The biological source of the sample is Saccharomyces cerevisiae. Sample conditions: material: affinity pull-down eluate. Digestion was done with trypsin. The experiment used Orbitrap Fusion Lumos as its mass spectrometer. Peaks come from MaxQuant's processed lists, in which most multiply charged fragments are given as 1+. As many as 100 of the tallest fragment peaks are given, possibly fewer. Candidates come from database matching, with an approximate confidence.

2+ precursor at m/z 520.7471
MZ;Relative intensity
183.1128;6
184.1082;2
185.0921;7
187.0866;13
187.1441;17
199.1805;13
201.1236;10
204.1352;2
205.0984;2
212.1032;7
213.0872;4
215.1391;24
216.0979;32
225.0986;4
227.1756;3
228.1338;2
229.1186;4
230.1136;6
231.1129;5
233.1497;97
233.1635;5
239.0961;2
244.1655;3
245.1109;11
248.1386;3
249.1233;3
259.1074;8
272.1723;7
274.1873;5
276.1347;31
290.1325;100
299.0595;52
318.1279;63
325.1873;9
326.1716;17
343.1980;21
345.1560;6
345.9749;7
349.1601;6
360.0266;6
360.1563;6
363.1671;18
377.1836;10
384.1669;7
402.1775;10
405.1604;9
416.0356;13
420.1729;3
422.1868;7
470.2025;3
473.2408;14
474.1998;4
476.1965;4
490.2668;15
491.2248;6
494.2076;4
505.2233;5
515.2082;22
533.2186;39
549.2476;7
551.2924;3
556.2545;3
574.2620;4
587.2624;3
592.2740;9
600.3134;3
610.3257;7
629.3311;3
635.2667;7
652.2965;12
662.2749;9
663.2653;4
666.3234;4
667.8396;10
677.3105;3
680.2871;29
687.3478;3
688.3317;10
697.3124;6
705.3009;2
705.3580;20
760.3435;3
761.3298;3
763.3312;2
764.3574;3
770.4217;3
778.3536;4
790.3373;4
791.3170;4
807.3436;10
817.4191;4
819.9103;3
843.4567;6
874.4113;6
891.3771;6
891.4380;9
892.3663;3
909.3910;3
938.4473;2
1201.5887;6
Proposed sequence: MWSQFQTL
Assignment confidence: 99%
Mods: none | Theoretical neutral mass: 1039.4797 Da | Share of listed intensity explained: 60% | Bond coverage: 6 of 7 | Protein's organism: Saccharomyces cerevisiae | Observed mass: 1039.480 Da | Cleavage: one end was not made by the enzyme | Stretches of unproven order: M1-W2
Marked peaks: 290.1325: a2; 233.1497: y2; 318.1279: b2; 533.2186: b4; 216.0979: SQ internal; 276.1347: QF internal; 680.2871: b5; 215.1391: y2-H2O; 515.2082: b4-H2O; 343.1980: y3-H2O; 705.3580: y6-H2O; 363.1671: SQF internal; 490.2668: y4-H2O; 652.2965: a5; 402.1775: WSQ internal; 377.1836: FQT internal; 891.4380: y7-H2O; 662.2749: b5-H2O; 405.1604: b3; 212.1032: QT-H2O internal; 549.2476: WSQF internal; 384.1669: WSQ-H2O internal; 891.3771: b7-H2O; 491.2248: SQFQ internal; 345.1560: SQF-H2O internal; 230.1136: QT internal; 505.2233: a4; 663.2653: b5-NH3; 790.3373: b6-H2O; 791.3170: b6-NH3; 909.3910: b7; 248.1386: QF-CO internal; 892.3663: b7-NH3